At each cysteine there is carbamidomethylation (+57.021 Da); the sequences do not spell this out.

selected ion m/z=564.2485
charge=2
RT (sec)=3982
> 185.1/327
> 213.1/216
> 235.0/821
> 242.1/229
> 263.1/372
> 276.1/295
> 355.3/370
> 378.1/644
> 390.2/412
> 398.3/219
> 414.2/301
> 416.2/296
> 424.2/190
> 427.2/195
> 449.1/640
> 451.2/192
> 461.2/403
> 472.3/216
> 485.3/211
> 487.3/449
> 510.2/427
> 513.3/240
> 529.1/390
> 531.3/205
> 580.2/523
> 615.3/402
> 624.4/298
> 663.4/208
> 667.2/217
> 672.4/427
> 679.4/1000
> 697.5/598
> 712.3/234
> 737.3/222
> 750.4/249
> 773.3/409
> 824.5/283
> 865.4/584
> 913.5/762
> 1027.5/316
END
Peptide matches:
1) DFDAMSANTR - very strong
Modifications: none
Chemical formula: C45H70N14O18S
Precursor mass error: +9.9 ppm
Matched intensity: 44%
Cleavages seen: 7 of 9
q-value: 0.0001
Neutral mass: 1126.482 Da
What each peak is: 276.1 (y2), 390.2 (y3), 461.2 (y4), 679.4 (y6), 750.4 (y7), 865.4 (y8), 263.1 (b2), 378.1 (b3), 449.1 (b4), 580.2 (b5), 667.2 (b6), 531.3 (y5-NH3), 424.2 (y8-H2O²⁺), 235.0 (a2)

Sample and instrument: The origin of the sample is Leishmania donovani. Sample details: strain: HU3; material: promastigote cells; time: mid-logarithmic growth phase; medium: RPMI with 10% fetal bovine serum and hemin. The peptides come from proteins digested with trypsin. The mass spectrometer was LTQ Orbitrap Velos. Fragments were measured at unit resolution, so match them within 0.5 m/z.